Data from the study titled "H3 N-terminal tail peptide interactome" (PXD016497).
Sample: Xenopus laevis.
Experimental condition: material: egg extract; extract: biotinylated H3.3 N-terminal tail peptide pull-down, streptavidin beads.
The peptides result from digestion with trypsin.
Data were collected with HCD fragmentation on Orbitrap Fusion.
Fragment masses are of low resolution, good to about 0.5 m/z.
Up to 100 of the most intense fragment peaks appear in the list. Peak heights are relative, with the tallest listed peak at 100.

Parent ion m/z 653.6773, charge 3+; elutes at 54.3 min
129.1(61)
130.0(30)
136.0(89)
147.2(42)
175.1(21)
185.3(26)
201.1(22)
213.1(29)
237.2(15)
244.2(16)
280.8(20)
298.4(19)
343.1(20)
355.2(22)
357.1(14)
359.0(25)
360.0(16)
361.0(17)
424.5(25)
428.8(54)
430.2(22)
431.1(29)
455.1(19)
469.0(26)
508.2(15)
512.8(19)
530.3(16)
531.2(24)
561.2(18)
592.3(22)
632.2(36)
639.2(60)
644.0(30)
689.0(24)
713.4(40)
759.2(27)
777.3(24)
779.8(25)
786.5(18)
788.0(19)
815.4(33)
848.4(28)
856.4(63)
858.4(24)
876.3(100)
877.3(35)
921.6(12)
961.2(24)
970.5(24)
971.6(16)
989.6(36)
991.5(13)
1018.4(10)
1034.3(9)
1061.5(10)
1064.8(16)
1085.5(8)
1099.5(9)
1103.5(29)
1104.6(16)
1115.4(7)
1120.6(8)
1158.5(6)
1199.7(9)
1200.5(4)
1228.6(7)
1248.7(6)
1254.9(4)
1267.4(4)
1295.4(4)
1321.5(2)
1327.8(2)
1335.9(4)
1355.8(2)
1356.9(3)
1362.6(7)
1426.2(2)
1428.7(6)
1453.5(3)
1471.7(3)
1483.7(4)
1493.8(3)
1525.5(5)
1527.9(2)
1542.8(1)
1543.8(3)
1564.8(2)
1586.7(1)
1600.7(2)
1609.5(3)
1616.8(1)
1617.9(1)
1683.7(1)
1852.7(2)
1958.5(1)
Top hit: EQERVAYINPDLALEAK
Confidence: very high
Next best: n/a
Modifications: none
Formula: C86H139N23O29
Neutral mass: 1958.010 Da
Order not shown by the fragments: E1-A6, D11-L12, A13-A16
Assignments: 129.1 is y1-18; 136.0 is imm. Y; 147.2 is y1; 201.1 is y2-17; 357.1 is b6^2; 359.0 is a3; 428.8 is y8^2; 531.2 is y5; 592.3 is b10-17^2 or b10-18^2; 713.4 is b6; 759.2 is y7; 848.4 is a7; 856.4 is y8; 858.4 is b7-18; 876.3 is b7; 877.3 is b7 M+1; 970.5 is y9; 971.6 is y9 M+1; 989.6 is b8; 1085.5 is b9-18; 1103.5 is b9; 1104.6 is b9 M+1; 1228.6 is y11-18; 1428.7 is b12